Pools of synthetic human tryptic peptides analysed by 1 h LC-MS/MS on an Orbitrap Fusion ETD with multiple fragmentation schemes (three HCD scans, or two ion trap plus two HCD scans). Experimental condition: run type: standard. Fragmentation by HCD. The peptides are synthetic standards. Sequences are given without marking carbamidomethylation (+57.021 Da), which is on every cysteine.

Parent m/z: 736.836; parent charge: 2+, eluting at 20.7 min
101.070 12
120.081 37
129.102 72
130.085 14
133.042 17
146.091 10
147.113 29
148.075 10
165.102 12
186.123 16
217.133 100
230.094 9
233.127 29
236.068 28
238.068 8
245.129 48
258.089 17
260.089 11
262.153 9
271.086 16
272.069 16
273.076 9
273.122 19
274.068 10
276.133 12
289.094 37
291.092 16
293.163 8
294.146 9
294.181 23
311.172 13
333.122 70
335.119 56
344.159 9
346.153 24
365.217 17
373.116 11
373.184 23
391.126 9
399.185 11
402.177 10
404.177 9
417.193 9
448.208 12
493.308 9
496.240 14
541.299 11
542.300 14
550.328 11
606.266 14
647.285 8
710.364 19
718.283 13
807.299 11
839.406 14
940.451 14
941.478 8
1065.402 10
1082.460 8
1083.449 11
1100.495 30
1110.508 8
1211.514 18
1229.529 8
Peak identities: 147.113 is y1 +K | 294.181 is y2 +F | 365.217 is y3 +A | 493.308 is y4 +K | 550.328 is y5 +G | 710.364 is y6 +C | 839.406 is y7 +E | 940.451 is y8 +T | 1100.495 is y9 +C | 245.129 is b2 +PF | 373.184 is b3 +Q | 129.102 is y1-H2O | 130.085 is y1-NH3 | 1082.460 is y9-H2O | 1083.449 is y9-NH3 | 1211.514 is y10-NH3 | 606.266 is y10-NH3^2 | 217.133 is a2 | 346.153 is internal-CGK | 373.116 is internal-CTE-H2O | 391.126 is internal-CTE | 417.193 is internal-CGKA | 101.070 is immonium Q | 120.081 is immonium F | 133.042 is immonium C(cam)
Proposed peptides:
1) PFQCTECGKAFK	0.99
PTMs: only the fixed ones
Formula: C64H97N17O19S2
Calculated mass: 1471.6588 Da
Intensity explained: 50%
Backbone bonds with an ion: 10 of 11
Neutral mass: 1471.657 Da